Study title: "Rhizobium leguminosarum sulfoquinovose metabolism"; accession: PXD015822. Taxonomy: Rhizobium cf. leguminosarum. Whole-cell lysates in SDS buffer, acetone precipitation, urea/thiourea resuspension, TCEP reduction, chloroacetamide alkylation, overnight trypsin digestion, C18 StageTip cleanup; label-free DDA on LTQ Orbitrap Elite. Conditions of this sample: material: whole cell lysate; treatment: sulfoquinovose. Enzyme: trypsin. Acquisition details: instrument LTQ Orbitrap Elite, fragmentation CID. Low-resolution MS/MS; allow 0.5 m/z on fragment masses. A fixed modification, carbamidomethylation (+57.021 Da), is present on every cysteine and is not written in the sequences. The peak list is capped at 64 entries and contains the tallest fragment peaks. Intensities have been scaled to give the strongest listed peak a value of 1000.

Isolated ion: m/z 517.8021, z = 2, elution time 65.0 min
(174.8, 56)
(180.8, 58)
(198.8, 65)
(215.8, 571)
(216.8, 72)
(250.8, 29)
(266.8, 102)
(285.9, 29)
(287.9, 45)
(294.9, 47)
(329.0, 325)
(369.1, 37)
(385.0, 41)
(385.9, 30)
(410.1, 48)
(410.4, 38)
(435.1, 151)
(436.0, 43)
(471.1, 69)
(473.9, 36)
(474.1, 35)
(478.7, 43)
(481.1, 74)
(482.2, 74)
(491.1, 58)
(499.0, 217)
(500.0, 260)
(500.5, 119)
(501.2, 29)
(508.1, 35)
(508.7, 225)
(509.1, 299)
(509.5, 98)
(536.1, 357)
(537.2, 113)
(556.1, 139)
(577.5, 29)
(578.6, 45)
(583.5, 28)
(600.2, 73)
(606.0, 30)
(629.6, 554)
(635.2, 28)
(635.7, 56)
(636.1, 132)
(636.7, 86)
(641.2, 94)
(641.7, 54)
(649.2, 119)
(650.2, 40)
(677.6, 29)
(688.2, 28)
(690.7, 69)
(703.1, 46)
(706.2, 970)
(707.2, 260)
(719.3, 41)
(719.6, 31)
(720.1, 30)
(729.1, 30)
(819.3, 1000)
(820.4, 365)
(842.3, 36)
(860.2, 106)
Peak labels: y2 +IR 287.9, y3 +F 435.1, y4 +T 536.1, y5 +L 649.2, y6 +G 706.2, y7 +L 819.3, y7(2+) 410.1, y8(2+) +Q 474.1, b2 +SQ 215.8, b3 +L 329.0, b5 +GL 499.0, b6 +T 600.2, b8 +FI 860.2, y6-H2O 688.2, b5-H2O 481.1, b7-H2O 729.1, b8-H2O 842.3, a5 471.1, a7 719.3, p-H2O(2+) 508.7, y3 isotope 436.0, y4 isotope 537.2, y5 isotope 650.2, y6 isotope 707.2, y7 isotope 820.4
Leading candidate: SQLGLTFIR (99%)
PTMs: none
Molecular formula: C47H79N13O13
Bond coverage: 8 of 8
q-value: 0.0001
Order not fixed by the main ion series: none